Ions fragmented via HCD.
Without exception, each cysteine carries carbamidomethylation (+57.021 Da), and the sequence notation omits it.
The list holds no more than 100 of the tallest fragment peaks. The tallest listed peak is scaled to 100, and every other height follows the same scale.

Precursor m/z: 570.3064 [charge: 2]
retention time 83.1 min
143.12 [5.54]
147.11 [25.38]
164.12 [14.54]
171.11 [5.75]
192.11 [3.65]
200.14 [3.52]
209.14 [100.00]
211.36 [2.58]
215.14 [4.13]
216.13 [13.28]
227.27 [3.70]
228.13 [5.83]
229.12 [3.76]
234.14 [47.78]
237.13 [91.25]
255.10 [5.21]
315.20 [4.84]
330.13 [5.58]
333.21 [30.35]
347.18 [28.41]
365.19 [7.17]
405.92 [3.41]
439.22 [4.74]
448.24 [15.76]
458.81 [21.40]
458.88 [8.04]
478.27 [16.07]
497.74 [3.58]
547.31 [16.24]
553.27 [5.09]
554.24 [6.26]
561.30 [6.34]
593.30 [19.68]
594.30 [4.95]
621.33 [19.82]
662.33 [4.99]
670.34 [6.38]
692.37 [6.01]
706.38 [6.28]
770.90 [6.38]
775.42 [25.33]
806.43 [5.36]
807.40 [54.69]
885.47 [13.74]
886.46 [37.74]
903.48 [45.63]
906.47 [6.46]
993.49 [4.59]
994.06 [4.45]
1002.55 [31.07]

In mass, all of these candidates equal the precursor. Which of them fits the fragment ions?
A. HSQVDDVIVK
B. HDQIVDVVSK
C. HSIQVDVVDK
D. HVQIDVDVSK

HVQIDVDVSK, option D. Series b and y, matched ions: 3 for A, 9 for B, 3 for C and 16 for D.

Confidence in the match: firm
Peak assignments: {"a2": 209.14, "b2": 237.13, "b7": 807.40, "y2": 234.14, "y8": 903.48, "y8-NH3": 886.46, "y9": 1002.55, "y3": 333.21, "b3-H2O": 347.18, "y1": 147.11, "y7": 775.42, "b5": 593.30, "y5": 547.31, "b4": 478.27, "y4": 448.24, "y8-H2O": 885.47, "y2-H2O": 216.13, "b3": 365.19, "b8": 906.47, "parent-H2O 2+": 561.30, "b6": 692.37, "int. VQ": 228.13, "int. DVD": 330.13, "y6": 662.33, "y3-H2O": 315.20, "int. ID": 229.12, "int. VQ-CO": 200.14}